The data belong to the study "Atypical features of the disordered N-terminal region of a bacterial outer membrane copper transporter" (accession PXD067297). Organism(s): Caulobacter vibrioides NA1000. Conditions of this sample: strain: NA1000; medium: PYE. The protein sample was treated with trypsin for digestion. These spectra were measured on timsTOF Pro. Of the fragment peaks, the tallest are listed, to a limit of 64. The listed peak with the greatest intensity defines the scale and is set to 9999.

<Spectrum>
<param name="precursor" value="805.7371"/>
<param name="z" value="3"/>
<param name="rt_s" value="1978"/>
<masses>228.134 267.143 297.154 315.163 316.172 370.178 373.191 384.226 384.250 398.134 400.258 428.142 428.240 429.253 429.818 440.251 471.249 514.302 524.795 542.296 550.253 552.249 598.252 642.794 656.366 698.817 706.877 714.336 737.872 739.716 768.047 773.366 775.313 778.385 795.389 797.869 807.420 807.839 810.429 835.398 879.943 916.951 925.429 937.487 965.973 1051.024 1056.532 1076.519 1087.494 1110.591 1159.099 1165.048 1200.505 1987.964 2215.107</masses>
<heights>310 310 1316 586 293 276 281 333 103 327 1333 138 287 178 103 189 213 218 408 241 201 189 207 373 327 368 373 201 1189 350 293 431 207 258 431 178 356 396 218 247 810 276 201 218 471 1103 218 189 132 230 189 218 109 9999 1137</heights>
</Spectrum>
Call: VTNIGGDGLNPNTDFSQGSRLPR
Est. probability: 0.90
Monoisotopic mass: 2414.1938 Da
Precursor mass error: -1.8 ppm
Explained intensity: 58%
Backbone bonds with an ion: 8 of 22
Protein: TonB-dependent outer membrane receptor ChvT (chvT, A0A0H3CCA6)
Species: Caulobacter vibrioides
Measured neutral mass: 2414.189 Da
Peak identities:
  1987.964 y19
  297.154 b3-H2O
  737.872 y13^2
  2215.107 y21
  1051.024 y20^2
  879.943 y16^2
  315.163 b3
  965.973 y18^2
  228.134 int(NI)
  542.296 b6
  714.336 b8